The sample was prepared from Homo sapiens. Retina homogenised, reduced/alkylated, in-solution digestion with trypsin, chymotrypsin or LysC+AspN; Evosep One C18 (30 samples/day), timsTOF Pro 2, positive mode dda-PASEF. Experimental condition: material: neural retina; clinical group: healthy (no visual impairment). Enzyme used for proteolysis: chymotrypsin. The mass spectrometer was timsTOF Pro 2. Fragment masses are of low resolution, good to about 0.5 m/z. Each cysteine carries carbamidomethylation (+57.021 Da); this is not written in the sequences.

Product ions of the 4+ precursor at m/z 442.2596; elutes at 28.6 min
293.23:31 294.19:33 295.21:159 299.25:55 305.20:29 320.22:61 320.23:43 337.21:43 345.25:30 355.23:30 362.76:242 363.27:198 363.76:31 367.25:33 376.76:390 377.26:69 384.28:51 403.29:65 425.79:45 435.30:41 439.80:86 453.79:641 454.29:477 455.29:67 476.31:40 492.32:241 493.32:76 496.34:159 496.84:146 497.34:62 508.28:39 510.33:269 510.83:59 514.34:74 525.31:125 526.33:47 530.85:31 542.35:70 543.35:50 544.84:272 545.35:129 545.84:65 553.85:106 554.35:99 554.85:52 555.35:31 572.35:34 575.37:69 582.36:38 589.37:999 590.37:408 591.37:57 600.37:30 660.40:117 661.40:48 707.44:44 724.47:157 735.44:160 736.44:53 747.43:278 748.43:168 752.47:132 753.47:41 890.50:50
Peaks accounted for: 295.21 b2-H2O or y5++, 367.25 b3-NH3, 376.76 b7++, 384.28 b3, 435.30 y3, 453.79 b9++, 492.32 y4, 493.32 y4 13C, 496.84 b15+++, 510.33 b10++, 525.31 b5-NH3, 526.33 b5-NH3 13C, 542.35 b5, 544.84 b11-H2O++, 553.85 b11++, 572.35 y5-NH3, 589.37 y5, 590.37 y5 13C, 660.40 y6, 661.40 y6 13C, 724.47 a7, 735.44 b7-NH3 or b15-H2O++, 747.43 y7, 748.43 y7 13C, 752.47 b7, 753.47 b7 13C
Peptide candidates:
1. RRASAPLPGLSAPGRLF (confidence 99%)
Share of listed intensity explained: 64%
Bonds covered: 10 of 16
From protein: Heat shock protein beta-6 (HSPB6, O14558)
Position in protein: 13-29
Neutral mass: 1765.009 Da
Order not shown by the fragments: R1-A3, S4-A5, P6-L7, P8-G9, L16-F17